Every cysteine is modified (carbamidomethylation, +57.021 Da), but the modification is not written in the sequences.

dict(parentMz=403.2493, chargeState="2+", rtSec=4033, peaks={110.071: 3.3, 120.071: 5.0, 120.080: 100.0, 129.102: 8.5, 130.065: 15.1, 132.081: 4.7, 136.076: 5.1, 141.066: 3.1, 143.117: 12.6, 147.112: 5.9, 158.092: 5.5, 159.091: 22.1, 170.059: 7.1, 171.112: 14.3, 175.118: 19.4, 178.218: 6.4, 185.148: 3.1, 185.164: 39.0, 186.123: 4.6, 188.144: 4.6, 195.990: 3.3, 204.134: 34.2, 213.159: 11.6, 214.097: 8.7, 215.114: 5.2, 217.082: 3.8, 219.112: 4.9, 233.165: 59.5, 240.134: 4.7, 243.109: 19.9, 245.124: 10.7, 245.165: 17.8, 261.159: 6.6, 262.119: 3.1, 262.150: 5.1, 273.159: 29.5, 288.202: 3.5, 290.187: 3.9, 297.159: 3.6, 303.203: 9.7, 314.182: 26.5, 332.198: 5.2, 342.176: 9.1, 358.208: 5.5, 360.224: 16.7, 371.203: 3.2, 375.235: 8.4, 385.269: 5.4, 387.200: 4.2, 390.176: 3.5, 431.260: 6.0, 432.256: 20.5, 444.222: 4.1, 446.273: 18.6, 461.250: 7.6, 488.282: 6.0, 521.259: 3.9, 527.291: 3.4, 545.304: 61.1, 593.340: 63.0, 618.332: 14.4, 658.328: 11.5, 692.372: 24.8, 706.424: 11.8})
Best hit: VLFALSR - 0.99
Mods: none | Calculated mass: 804.4858 Da | Intensity explained: 37% | Order not shown by the fragments: none
Matched peaks:
  120.080 Imm-F
  158.092 y1-NH3
  175.118 y1
  185.164 a2
  213.159 b2
  245.124 y2-NH3
  262.150 y2
  332.198 internal LFA
  358.208 y3-NH3
  360.224 b3
  375.235 y3
  431.260 b4
  446.273 y4
  593.340 y5
  706.424 y6

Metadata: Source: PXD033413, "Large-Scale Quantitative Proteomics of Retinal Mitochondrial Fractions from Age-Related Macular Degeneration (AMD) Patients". The sample was taken from Homo sapiens. The sample: material: retinal pigment epithelium, organelle-enriched fraction; clinical group: no AMD (Minnesota Grading System stage 1). Peptides were generated by digestion with trypsin. These spectra were measured on Orbitrap Fusion Lumos.